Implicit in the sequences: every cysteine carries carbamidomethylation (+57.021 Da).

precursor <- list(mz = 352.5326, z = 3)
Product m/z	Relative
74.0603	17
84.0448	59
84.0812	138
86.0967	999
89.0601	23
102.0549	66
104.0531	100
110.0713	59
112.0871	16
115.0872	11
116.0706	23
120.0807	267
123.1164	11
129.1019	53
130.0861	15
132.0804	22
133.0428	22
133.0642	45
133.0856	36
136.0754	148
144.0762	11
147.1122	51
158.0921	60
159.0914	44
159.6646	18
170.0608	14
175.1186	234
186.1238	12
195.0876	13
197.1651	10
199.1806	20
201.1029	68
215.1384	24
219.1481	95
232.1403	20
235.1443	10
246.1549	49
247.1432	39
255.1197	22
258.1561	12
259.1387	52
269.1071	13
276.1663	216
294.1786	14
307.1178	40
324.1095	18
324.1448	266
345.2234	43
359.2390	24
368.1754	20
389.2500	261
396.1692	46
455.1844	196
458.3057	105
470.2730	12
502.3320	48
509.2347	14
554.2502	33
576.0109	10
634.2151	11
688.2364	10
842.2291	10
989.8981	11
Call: WHMVLLTR - confident, 99%
Modified residues: none
Molecular formula: C49H78N14O10S
Calculated monoisotopic mass: 1054.5746 Da
Precursor error: +1.3 ppm
Backbone bonds with an ion: 6 of 7
Protein: Neurexin-2 (NRXN2, Q9P2S2)
Protein's organism: Homo sapiens
Neutral mass: 1054.576 Da
What each peak is: 74.0603 immonium T; 86.0967 immonium L/I; 104.0531 immonium M; 110.0713 immonium H; 112.0871 immonium R-NH3; 158.0921 y1-NH3; 159.0914 immonium W; 175.1186 y1; 186.1238 y3-H2O++; 215.1384 LT internal; 258.1561 y2-H2O; 259.1387 y2-NH3; 269.1071 HM internal; 276.1663 y2; 324.1448 b2; 368.1754 HMV internal; 389.2500 y3; 455.1844 b3; 502.3320 y4; 554.2502 b4

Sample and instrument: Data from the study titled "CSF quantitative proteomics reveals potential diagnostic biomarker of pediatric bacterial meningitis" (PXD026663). Material from Homo sapiens was analysed. Sample details: material: cerebrospinal fluid. The peptides result from digestion with trypsin. Spectrometer: Q Exactive. Peaks come from MaxQuant's processed lists, in which most multiply charged fragments are given as 1+.